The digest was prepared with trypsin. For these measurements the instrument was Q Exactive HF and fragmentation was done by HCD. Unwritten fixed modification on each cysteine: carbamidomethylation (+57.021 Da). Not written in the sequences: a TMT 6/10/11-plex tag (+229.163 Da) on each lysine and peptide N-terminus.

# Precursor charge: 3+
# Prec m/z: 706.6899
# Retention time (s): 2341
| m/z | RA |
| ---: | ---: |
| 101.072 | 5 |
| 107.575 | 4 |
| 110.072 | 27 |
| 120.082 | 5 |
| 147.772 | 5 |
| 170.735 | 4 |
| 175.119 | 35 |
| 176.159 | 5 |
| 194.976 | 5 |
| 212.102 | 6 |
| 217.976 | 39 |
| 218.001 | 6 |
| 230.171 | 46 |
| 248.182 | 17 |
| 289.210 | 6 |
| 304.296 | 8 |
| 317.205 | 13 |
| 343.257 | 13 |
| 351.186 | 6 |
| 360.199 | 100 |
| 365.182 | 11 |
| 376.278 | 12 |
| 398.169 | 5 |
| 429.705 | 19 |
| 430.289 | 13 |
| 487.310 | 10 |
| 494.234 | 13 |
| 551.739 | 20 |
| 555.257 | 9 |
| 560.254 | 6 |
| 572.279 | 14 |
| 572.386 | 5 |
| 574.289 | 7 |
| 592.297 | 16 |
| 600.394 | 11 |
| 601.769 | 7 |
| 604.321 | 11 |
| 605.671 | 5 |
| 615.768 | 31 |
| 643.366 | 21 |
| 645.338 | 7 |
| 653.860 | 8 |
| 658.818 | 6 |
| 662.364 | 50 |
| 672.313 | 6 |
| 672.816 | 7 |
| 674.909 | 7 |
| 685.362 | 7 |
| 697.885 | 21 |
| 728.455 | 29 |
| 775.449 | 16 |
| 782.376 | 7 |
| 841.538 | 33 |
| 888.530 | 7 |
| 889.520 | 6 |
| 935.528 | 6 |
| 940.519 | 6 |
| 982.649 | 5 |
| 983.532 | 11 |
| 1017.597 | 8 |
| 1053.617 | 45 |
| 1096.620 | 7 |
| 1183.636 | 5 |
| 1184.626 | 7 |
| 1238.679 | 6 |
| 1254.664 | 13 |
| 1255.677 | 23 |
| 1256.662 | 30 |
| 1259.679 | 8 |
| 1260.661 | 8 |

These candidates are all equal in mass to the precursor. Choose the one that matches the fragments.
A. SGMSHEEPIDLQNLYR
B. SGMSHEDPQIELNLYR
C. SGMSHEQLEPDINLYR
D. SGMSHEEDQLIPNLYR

Final answer: D, SGMSHEEDQLIPNLYR.

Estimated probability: 99%
Assigned peaks: 101.072 Q immonium, 110.072 H immonium, 175.119 y1, 230.171 intact tag, 289.210 a1, 317.205 b1, 365.182 b5(2+), 429.705 b6(2+), 551.739 b8(2+), 574.289 b4-H2O, 592.297 b4, 615.768 b9(2+), 645.338 y5-NH3, 662.364 y5, 672.313 b10(2+), 672.816 b10(2+) M+1, 775.449 y6, 888.530 y7, 1260.661 y10
Looks chimeric with: SLGLQLPDGQR, charge 2, m/z 706.91; its peaks: 360.199 y3, 430.289 b2, 487.310 b3, 572.279 y5, 600.394 b4, 685.362 y6, 728.455 b5, 841.538 b6, 983.532 y9, 1053.617 b8, 1096.620 y10